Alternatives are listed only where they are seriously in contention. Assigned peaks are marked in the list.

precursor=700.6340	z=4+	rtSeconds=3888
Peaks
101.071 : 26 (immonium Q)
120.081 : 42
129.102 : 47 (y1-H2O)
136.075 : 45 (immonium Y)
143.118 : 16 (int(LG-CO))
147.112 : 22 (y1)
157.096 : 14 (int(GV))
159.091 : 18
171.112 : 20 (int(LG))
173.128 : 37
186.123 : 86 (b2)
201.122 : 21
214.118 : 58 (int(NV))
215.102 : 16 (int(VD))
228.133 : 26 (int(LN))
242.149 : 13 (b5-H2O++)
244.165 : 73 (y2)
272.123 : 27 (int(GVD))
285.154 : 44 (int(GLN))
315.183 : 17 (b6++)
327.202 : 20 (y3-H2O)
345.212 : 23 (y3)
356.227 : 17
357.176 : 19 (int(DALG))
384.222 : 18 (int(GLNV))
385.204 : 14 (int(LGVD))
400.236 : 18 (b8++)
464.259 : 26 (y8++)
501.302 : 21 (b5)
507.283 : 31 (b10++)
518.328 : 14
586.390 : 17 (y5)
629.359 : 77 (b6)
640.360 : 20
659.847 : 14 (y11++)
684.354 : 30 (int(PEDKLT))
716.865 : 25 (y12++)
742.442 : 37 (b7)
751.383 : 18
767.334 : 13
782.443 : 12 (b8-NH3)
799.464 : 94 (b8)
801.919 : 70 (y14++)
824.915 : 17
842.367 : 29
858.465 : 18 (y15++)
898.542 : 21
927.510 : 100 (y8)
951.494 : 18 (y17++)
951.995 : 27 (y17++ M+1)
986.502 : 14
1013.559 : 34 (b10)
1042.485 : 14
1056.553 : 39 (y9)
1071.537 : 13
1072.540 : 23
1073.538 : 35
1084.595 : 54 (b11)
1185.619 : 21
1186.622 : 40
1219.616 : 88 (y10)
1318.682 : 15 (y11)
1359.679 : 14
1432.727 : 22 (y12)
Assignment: KGTTLQLGVDALGLNVYEPEDKLTPK
Probability: 0.99
Modified residues: none | Molecular formula: C125H207N31O41 | Mass error: +0.1 ppm | Share of listed intensity explained: 78% | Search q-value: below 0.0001 | Stretches of unproven order: K1-G2, T3-L5, G13-L14, P19-D21, K22-L23

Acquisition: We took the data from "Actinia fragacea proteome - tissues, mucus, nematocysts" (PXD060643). This one is from Actinia fragacea. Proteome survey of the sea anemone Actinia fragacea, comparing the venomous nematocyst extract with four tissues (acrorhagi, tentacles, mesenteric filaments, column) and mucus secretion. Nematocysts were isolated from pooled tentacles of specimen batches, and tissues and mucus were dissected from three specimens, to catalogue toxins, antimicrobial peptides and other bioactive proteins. The sample: material: nematocysts; extract: SDT buffer protein extract, trypsin digest. Digestion: trypsin. Instrument: Q Exactive HF.